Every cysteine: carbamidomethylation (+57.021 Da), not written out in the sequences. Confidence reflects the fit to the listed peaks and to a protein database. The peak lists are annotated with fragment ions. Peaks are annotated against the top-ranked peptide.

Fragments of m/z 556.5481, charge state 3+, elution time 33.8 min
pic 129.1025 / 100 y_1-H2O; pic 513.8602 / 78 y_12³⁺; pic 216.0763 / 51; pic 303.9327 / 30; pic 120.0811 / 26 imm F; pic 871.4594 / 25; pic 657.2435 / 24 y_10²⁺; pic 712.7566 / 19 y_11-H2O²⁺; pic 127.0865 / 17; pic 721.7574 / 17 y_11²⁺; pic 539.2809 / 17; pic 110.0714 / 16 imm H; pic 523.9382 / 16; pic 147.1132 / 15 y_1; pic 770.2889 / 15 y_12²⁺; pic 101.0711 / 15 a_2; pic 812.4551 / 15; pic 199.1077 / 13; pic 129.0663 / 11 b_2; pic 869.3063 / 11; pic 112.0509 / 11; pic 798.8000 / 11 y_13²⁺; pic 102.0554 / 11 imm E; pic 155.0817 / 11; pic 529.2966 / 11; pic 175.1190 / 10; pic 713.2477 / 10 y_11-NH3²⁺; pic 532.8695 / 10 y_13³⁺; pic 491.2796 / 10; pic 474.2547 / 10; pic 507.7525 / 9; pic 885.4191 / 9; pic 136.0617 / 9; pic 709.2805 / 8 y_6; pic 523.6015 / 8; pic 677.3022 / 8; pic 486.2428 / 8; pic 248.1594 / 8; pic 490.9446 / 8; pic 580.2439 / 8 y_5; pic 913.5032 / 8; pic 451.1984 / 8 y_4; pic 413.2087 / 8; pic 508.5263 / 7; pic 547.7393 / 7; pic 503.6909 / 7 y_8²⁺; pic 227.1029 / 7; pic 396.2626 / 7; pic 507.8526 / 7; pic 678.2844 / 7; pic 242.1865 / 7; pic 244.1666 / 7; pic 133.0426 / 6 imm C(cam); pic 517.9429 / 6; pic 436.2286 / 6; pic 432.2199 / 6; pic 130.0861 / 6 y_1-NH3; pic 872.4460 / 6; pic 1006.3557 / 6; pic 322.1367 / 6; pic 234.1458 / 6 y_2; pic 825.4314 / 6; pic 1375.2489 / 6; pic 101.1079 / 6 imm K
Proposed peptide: AGPECFHCEEGCSK
Confidence: secure
Modified residues: only the fixed ones
Elemental formula: C66H98N20O25S3
Monoisotopic mass: 1666.6174 Da
Explained intensity: 49%
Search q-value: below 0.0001
Order taken from the database: C5-F6, H7-C8, G11-C12

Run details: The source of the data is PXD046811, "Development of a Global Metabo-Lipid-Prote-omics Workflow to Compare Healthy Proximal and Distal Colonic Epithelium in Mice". Source organism: Mus musculus. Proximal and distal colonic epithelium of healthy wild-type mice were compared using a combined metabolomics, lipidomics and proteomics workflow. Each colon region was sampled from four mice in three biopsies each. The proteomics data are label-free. Conditions of this sample: genotype: wild type; health: healthy. Proteins were digested with trypsin. Acquired on Q Exactive HF-X with HCD.